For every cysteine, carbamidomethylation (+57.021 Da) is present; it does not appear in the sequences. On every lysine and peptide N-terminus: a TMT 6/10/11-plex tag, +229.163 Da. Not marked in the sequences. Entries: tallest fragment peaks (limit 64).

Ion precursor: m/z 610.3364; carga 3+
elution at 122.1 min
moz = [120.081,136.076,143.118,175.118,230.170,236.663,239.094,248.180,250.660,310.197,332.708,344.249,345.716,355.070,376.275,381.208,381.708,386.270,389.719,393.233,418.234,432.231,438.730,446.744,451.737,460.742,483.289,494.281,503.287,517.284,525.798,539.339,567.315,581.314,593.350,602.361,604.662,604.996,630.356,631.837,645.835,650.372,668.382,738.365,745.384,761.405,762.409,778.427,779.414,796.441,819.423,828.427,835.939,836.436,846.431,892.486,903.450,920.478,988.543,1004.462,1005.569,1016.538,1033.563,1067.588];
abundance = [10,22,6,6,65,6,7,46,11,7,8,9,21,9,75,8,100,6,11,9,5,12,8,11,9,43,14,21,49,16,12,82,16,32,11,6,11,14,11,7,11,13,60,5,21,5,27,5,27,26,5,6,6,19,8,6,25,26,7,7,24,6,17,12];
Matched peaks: 381.708 is b4²⁺ | 539.339 is y2 | 376.275 is y1 | 230.170 is whole tag | 668.382 is y3 | 460.742 is b6²⁺ | 581.314 is b8²⁺ | 762.409 is b4 | 779.414 is y4-NH3 | 796.441 is y4 | 920.478 is b6 | 903.450 is b6-NH3 | 1005.569 is a7 | 136.076 is imm Y | 745.384 is b4-NH3 | 1033.563 is b7 | 517.284 is b7²⁺ | 483.289 is b2-NH3 | 604.996 is parent-NH3³⁺ isotope | 650.372 is y3-H2O | 1067.588 is y7 | 432.231 is b5²⁺ | 645.835 is b9²⁺ | 250.660 is b2²⁺ | 604.662 is parent-NH3³⁺ | 630.356 is b3-NH3 | 389.719 is y4-H2O²⁺ | 120.081 is imm F | 451.737 is b6-H2O²⁺ | 846.431 is b5-NH3 | 1016.538 is b7-NH3 | 386.270 is b1 | 892.486 is a6 | 778.427 is y4-H2O
Top candidate: RNFDTGLQEYK [firm, 99%]
PTMs: only the fixed ones
Calculated mass: 1827.9885 Da
Precursor error: -0.6 ppm
Share of listed intensity explained: 71%
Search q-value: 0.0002
Source protein: Occludin (OCLN, Q16625)
Residues: 434-444
Organism: Homo sapiens
Measured neutral mass: 1827.987 Da

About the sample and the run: Organism: Homo sapiens. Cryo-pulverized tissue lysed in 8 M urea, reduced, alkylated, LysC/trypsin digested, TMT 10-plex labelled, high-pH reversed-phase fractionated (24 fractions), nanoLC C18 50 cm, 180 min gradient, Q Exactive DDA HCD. Sample details: material: lung tissue; clinical group: never-smoker lung adenocarcinoma without EGFR or ALK alteration; extract: tryptic peptides, high-pH reversed-phase fraction, global proteome; fraction: 17. The proteins were cleaved with trypsin. Recorded with HCD fragmentation (instrument: Q Exactive).